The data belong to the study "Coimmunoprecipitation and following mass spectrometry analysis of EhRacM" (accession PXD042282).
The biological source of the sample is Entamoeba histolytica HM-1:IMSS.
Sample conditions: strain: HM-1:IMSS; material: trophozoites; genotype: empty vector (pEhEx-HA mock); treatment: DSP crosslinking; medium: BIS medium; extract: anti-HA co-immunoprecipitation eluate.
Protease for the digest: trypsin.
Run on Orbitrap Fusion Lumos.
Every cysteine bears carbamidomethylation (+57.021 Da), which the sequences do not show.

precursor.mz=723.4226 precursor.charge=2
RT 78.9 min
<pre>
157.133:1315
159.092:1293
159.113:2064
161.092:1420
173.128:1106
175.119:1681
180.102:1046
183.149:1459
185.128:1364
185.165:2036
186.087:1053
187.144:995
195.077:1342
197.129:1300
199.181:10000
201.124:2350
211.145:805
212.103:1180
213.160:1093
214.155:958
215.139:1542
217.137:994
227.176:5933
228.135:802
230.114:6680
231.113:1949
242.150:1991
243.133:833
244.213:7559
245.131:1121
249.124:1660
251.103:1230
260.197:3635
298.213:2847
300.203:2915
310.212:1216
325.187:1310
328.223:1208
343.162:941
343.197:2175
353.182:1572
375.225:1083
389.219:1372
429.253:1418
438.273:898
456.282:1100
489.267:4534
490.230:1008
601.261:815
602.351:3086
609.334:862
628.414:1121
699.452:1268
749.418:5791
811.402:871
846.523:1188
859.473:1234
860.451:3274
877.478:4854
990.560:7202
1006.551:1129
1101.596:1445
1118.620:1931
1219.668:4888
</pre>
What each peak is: [(199.181, "a2"), (990.560, "y8"), (230.114, "internal-TQ"), (227.176, "b2"), (749.418, "y6"), (1219.668, "y10"), (877.478, "y7"), (489.267, "y4"), (260.197, "y2"), (860.451, "y7-NH3"), (602.351, "y5"), (343.197, "internal-LTQ"), (242.150, "internal-QL"), (1118.620, "y9"), (215.139, "internal-LT"), (1101.596, "y9-NH3"), (389.219, "internal-LQF"), (325.187, "internal-LTQ-H2O"), (197.129, "internal-LT-H2O"), (859.473, "y7-H2O"), (310.212, "b3-H2O"), (328.223, "b3"), (212.103, "internal-TQ-H2O"), (456.282, "b4"), (375.225, "y3"), (490.230, "internal-FIND"), (187.144, "internal-LT-CO"), (214.155, "internal-QL-CO"), (343.162, "internal-IND"), (438.273, "b4-H2O"), (228.135, "internal-IN")]
Plausible peptides:
1. LLTQLQFINDLK | 99%
Calculated mass: 1444.8290 Da
Precursor error: +1.2 ppm
Explained intensity: 62%
Cleavages seen: 9 of 11
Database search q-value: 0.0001
Protein: Serine/threonine-protein kinase TOR (EHI_169320, C4M249)
Protein's organism: Entamoeba histolytica
Observed mass: 1444.831 Da
Order not fixed by the main ion series: L11-K12